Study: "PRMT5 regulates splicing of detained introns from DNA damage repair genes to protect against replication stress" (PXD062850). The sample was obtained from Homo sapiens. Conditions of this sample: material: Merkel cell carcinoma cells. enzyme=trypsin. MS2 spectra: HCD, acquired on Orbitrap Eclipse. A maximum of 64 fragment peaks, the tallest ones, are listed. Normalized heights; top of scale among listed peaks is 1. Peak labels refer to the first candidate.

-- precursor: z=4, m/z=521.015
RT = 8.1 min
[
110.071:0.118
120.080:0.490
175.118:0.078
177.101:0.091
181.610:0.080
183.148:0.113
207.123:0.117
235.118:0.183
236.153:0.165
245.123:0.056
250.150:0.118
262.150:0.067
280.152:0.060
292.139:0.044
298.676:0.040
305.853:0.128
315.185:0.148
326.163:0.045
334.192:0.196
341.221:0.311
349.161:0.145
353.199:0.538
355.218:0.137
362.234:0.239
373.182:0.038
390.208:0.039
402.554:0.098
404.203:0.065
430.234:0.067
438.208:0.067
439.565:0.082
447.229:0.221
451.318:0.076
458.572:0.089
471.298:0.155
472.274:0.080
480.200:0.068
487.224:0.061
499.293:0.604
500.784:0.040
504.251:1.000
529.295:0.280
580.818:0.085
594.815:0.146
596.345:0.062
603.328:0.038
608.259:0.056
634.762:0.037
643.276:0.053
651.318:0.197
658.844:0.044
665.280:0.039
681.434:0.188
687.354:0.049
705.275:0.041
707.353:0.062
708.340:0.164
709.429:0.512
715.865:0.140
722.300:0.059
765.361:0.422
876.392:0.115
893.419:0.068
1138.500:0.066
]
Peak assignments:
175.118 → y1 +R
262.150 → y2 +S
390.208 → y3 +Q
447.229 → y4 +G
504.251 → y5 +G
651.318 → y6 +F
326.163 → y6++
708.340 → y7 +G
765.361 → y8 +G
893.419 → y9 +Q
1138.500 → y12 +GGM
362.234 → b1 +[TMTpro]-G
499.293 → b2 +H
250.150 → b2++
596.345 → b3 +P
298.676 → b3++
709.429 → b4 +I
355.218 → b4++
472.274 → b6++ +PH
315.185 → b6+++
500.784 → b7++ +G
334.192 → b7+++
529.295 → b8++ +G
353.199 → b8+++
594.815 → b9++ +M
658.844 → b10++ +Q
439.565 → b10+++
687.354 → b11++ +G
458.572 → b11+++
715.865 → b12++ +G
245.123 → y2-NH3
373.182 → y3-NH3
487.224 → y5-NH3
876.392 → y9-NH3
438.208 → y9-H2O++
707.353 → b12-NH3++
471.298 → a2
681.434 → a4
207.123 → HP-CO internal
235.118 → HP internal
292.139 → PHG internal
349.161 → PHGG internal
480.200 → PHGGM internal
608.259 → PHGGMQ internal
110.071 → H immonium
120.080 → F immonium
Proposed peptide: [TMTpro]-GHPIPHGGMQGGFGGQSR
Assignment confidence: 0.99
Elemental formula: C83[13C]7H138N28[15N]2O25S
Monoisotopic mass: 2080.0346 Da
Bonds covered: 16 of 17
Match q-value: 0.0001
Protein match: Scaffold attachment factor B1 (SAFB, Q15424)
Protein's organism: Homo sapiens
Order not fixed by the main ion series: P5-H6